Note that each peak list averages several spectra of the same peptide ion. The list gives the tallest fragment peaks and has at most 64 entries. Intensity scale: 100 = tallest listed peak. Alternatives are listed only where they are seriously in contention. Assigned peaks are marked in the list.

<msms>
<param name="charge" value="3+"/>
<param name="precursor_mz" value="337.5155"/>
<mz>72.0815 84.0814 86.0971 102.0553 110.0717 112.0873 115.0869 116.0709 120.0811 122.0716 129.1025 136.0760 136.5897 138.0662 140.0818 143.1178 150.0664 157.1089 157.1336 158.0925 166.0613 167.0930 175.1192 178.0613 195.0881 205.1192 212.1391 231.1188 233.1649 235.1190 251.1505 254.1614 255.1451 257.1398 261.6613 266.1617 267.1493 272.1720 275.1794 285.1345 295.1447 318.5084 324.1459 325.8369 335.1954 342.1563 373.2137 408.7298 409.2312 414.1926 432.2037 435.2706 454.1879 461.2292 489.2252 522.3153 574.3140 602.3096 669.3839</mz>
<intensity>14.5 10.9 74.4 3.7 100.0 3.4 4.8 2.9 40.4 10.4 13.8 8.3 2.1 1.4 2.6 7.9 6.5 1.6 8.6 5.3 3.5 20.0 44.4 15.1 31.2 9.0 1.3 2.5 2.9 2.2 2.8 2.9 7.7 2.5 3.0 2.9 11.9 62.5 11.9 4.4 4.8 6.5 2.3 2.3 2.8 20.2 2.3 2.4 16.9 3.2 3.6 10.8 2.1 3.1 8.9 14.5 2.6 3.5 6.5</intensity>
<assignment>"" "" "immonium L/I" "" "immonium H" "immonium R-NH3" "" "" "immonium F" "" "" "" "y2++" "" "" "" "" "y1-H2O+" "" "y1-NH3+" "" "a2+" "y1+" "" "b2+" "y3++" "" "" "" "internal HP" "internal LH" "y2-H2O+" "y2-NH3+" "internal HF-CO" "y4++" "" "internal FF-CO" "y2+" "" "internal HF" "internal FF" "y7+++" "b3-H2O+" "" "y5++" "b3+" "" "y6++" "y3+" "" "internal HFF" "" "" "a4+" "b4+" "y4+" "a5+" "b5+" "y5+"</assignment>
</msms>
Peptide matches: {"GHFFLHPR": "99%"}
Share of listed intensity explained: 77% | Bond coverage: 7 of 7 | Protein's organism: Escherichia coli

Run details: The sample is from Escherichia coli. For these spectra the fragmentation method was HCD.